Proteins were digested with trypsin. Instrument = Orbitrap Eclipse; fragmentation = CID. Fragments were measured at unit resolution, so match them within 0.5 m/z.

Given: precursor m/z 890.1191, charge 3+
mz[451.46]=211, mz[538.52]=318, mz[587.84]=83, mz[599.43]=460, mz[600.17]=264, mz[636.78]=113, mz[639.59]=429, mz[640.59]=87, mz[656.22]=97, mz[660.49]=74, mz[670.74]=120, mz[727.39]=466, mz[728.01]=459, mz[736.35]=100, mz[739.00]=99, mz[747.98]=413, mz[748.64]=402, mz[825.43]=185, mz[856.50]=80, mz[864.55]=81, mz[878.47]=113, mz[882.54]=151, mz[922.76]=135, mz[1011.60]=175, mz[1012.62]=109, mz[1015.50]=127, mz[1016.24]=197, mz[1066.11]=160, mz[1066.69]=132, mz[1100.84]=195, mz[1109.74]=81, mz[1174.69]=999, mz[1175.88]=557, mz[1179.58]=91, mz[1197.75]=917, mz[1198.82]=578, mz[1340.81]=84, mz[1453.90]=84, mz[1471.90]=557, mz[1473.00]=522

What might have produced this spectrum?
[TMTpro]-FELSDDYPSLPSMGWTSK[TMTpro] 0.99

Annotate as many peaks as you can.
451.46 (y1), 538.52 (y2), 599.43 (y8^2), 639.59 (y3), 640.59 (y3+i), 656.22 (y9^2), 727.39 (b10-H2O^2), 736.35 (b10^2), 739.00 (y11-H2O^2), 747.98 (y11^2), 825.43 (y4), 864.55 (y5-H2O), 882.54 (y5), 922.76 (b14^2), 1011.60 (b6), 1012.62 (b6+i), 1015.50 (b15^2), 1066.11 (b16^2), 1100.84 (y7 or b17-H2O^2), 1174.69 (b7), 1175.88 (b7+i), 1197.75 (y8), 1198.82 (y8+i), 1340.81 (b9-H2O), 1453.90 (b10-H2O), 1471.90 (b10), 1473.00 (b10+i)

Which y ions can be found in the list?
y1, y2, y3, y4, y5, y8, y9 and y11.

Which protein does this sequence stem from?
Beta-crystallin A2 (Cryba2, Q9JJV1), residues 121 to 138.

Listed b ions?
b6, b7, b10, b14, b15 and b16.